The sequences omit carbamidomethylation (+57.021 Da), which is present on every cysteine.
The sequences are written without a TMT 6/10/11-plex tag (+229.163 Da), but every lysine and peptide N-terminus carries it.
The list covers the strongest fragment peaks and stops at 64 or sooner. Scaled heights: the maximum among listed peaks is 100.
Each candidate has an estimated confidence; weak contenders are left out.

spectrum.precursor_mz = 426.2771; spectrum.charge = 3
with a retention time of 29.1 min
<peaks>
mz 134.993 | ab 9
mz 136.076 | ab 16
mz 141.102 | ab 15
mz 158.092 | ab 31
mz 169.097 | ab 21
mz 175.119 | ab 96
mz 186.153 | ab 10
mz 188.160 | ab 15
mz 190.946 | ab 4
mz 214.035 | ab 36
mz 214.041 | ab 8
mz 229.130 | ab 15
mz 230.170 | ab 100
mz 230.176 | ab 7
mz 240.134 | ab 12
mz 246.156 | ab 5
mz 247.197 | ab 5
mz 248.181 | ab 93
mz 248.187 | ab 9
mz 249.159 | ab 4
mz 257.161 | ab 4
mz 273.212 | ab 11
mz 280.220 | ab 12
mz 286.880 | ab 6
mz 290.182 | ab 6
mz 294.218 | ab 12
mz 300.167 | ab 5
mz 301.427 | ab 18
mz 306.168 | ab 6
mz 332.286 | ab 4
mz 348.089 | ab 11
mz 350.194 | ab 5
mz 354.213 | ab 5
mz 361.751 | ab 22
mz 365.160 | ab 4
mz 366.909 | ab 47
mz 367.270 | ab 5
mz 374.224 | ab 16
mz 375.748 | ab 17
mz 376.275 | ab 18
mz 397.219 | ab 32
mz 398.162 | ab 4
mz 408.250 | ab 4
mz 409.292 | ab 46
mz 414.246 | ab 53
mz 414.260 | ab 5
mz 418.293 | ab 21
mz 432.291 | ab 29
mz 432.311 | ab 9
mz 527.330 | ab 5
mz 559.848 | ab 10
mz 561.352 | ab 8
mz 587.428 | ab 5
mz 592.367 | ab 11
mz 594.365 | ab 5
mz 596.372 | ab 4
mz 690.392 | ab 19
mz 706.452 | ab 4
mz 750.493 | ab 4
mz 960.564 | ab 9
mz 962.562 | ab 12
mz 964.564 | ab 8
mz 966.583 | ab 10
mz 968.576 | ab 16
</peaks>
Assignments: y1 175.12; y2 246.16; y4 414.25; y5 527.33; y6 690.39; b1 587.43; b1^2 294.22; b2 750.49; b2^2 375.75; b3^2 432.29; y1-NH3 158.09; y2-NH3 229.13; y3-NH3 300.17; y4-NH3 397.22; int(PAA) 240.13; Y immonium 136.08; whole tag 230.17
Proposed peptides:
1. KYIPAAR (very likely, 95%)
Cleavages seen: 5 of 6
Organism: Mus musculus
Observed mass: 1275.809 Da

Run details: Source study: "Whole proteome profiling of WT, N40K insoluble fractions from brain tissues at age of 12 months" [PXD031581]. Species sampled: Mus musculus. Sample details: run type: fraction series; material: hippocampus; time: 12 months of age; extract: RIPA-insoluble fraction (8 M urea, 2% SDS); tmt mix: wild type and N40K transgenic; fraction: 29. The sample was digested using trypsin. MS/MS on Q Exactive HF, fragmentation by HCD.